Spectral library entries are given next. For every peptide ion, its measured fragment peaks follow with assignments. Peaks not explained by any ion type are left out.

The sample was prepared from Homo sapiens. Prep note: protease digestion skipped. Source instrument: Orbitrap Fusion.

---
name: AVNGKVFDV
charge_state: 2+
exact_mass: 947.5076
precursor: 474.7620
msms:
  - [84.080, 114, "immonium K-NH3"]
  - [87.055, 28, "immonium N"]
  - [88.039, 12, "immonium D"]
  - [118.086, 117, "y1"]
  - [120.080, 185, "immonium F"]
  - [143.118, 624, "a2"]
  - [171.113, 323, "b2"]
  - [172.072, 15, "int(NG)"]
  - [186.124, 56, "int(GK)"]
  - [214.119, 14, "int(VN)"]
  - [233.113, 76, "y2"]
  - [263.102, 20, "int(FD)"]
  - [285.156, 33, "b3"]
  - [285.193, 13, "int(GKV)"]
  - [300.167, 66, "int(NGK)"]
  - [399.235, 146, "int(VNGK)"]
  - [432.263, 12, "int(GKVF)"]
  - [465.760, 17, "precursor-H2O++"]
  - [551.332, 12, "b6-H2O"]
  - [569.341, 29, "b6"]
  - [607.347, 25, "y5"]
  - [664.367, 141, "y6"]
  - [716.409, 82, "b7"]
  - [760.397, 19, "y7-H2O"]
  - [761.386, 47, "y7-NH3"]
  - [778.410, 1000, "y7"]
  - [814.409, 13, "b8-NH3"]
  - [831.437, 242, "b8"]
  - [877.474, 22, "y8"]
  - [948.517, 503, "precursor"]
ID confidence: firm, 99%

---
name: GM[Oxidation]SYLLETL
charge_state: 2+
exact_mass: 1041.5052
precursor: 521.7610
msms:
  - [84.044, 112, "immonium E-H2O"]
  - [86.096, 1000, "immonium L/I"]
  - [102.055, 93, "immonium E"]
  - [132.102, 628, "y1"]
  - [136.075, 92, "immonium Y"]
  - [205.064, 150, "b2"]
  - [215.139, 115, "y2-H2O"]
  - [233.150, 635, "y2"]
  - [274.086, 114, "b3-H2O"]
  - [292.096, 101, "b3"]
  - [344.182, 236, "y3-H2O"]
  - [362.192, 172, "y3"]
  - [457.265, 95, "y4-H2O"]
  - [475.277, 116, "y4"]
  - [540.251, 79, "a5"]
  - [550.238, 98, "b5-H2O"]
  - [568.244, 271, "b5"]
  - [588.359, 69, "y5"]
  - [663.321, 72, "b6-H2O"]
  - [681.328, 367, "b6"]
  - [746.370, 64, "b7-CH4SO"]
  - [792.356, 132, "b7-H2O"]
  - [810.370, 546, "b7"]
  - [893.406, 103, "b8-H2O"]
  - [911.417, 449, "b8"]
ID confidence: firm, 99%

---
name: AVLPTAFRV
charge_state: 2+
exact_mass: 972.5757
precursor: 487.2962
msms:
  - [86.097, 121, "immonium L/I"]
  - [120.081, 33, "immonium F"]
  - [143.118, 112, "a2"]
  - [171.113, 163, "b2"]
  - [181.098, 12, "int(PT-H2O)"]
  - [199.108, 12, "int(PT)"]
  - [257.162, 13, "y2-NH3"]
  - [284.198, 87, "b3"]
  - [421.257, 17, "y3"]
  - [492.294, 52, "y4"]
  - [573.316, 13, "int(PTAFR)"]
  - [593.342, 118, "y5"]
  - [672.385, 24, "y6-H2O"]
  - [673.372, 18, "y6-NH3"]
  - [690.395, 1000, "y6"]
  - [803.479, 346, "y7"]
  - [973.586, 125, "precursor"]
ID confidence: firm, 99%